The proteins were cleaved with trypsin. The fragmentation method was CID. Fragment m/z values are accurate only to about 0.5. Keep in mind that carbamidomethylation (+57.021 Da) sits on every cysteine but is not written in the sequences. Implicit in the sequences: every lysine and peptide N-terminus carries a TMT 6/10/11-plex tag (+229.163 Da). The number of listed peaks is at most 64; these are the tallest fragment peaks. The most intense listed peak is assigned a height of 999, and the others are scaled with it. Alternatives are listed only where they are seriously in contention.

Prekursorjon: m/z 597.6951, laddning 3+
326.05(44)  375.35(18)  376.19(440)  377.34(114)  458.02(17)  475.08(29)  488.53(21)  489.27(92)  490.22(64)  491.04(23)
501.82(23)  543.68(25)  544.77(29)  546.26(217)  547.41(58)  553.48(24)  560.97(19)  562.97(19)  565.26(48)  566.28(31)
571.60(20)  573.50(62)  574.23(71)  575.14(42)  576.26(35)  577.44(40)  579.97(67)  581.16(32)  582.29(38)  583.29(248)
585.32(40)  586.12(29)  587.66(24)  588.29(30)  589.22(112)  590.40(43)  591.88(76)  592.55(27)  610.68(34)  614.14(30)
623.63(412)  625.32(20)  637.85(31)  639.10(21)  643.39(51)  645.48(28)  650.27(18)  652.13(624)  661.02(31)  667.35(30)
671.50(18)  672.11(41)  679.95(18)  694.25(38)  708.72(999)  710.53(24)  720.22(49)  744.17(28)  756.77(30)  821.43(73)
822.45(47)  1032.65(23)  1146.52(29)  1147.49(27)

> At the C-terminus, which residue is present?
Lysine [K].

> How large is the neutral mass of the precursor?
Computed: 1790.063 Da. Method: (m/z − 1.00728) × 3.

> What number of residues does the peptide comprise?
12 residues long.

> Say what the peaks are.
376.19 [y1+]; 377.34 [y1+ iso1]; 489.27 [y2+]; 546.26 [y3+]; 547.41 [y3+ iso1]; 623.63 [b9++]; 645.48 [y4+]; 652.13 [b10++]; 708.72 [b11++]; 821.43 [b5+]; 822.45 [b5+ iso1]; 1146.52 [b8+]

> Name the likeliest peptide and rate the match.
TFLETPLDVGIK
Probability correct: 0.98

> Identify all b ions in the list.
b5, b8, b9, b10 and b11.